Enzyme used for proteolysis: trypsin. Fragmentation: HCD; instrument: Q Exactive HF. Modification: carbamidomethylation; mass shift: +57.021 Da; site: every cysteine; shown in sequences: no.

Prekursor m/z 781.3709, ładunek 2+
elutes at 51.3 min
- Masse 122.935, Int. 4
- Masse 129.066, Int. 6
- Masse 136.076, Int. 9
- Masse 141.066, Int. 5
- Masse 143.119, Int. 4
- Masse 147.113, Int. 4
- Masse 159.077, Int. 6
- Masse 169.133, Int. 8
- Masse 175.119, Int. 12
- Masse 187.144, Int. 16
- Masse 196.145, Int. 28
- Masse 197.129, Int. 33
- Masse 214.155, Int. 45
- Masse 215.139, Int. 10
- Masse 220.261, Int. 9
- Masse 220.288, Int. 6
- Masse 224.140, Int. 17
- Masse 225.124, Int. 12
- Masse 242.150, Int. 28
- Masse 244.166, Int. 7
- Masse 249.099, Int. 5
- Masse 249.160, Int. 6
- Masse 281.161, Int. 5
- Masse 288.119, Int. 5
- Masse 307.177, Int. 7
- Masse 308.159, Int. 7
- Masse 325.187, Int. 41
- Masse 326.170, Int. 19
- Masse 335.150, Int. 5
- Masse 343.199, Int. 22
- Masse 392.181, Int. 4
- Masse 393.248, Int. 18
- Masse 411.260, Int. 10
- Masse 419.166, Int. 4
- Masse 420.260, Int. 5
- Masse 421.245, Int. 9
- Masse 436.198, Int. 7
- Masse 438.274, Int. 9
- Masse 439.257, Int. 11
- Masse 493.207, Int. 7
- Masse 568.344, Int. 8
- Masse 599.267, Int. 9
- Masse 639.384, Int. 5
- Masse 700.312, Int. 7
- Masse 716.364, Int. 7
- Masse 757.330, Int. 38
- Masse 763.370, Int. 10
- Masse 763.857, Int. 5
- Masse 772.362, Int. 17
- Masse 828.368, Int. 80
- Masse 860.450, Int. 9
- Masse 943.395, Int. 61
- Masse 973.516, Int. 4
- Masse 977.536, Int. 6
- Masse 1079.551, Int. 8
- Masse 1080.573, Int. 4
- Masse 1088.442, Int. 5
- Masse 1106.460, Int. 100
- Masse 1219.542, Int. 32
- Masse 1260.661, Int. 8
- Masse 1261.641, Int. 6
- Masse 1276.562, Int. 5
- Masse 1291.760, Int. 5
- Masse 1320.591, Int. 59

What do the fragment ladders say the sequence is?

The precursor, m/z 781.3709 with charge state 2+, has neutral mass 1560.727 Da.

The y ladder begins at 19.018 (water plus a proton) and is read from the C-terminus:
y1 175.119: +156.101 = R
y2 335.150: +160.031 = C(+57.02)
y3 436.198: +101.048 = T
y4 599.267: +163.069 = Y
y5 700.312: +101.045 = T
y6 757.330: +57.018 = G
y7 828.368: +71.038 = A
y8 943.395: +115.027 = D
y9 1106.460: +163.065 = Y
y10 1219.542: +113.082 = L/I
y11 1320.591: +101.049 = T
MH+ exceeds the last y ion by 241.14, corresponding to a mass that would fit L/I + Q

b fragments, read from the N-terminus, starting with one proton (1.007):
b2 242.150: +241.143 = a mass that would fit L/I + Q
b3 343.199: +101.049 = T

The steps fix [241.143]TLYDAGTYTCR, where a mass stands for residues that they leave open. Leu and Ile weigh the same, so both are written L.

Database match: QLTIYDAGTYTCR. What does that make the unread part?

241.143: QL, 241.143 by calculation
Whole peptide: calculated 1560.724 Da, measured 1560.727.

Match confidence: 0.99
Annotated peaks:
175.12 y1 +R
335.15 y2 +C
436.20 y3 +T
599.27 y4 +Y
700.31 y5 +T
757.33 y6 +G
828.37 y7 +A
943.40 y8 +D
1106.46 y9 +Y
1219.54 y10 +I
1320.59 y11 +T
242.15 b2 +QL
343.20 b3 +T
1088.44 y9-H2O
224.14 b2-H2O
225.12 b2-NH3
325.19 b3-H2O
326.17 b3-NH3
438.27 b4-H2O
439.26 b4-NH3
716.36 b6-H2O
214.16 a2
772.36 precursor-H2O(2+)
129.07 AG internal
141.07 GT-H2O internal
159.08 GT internal
187.14 LT-CO internal
197.13 LT-H2O internal
215.14 LT internal
392.18 IYD internal
136.08 imm(Y)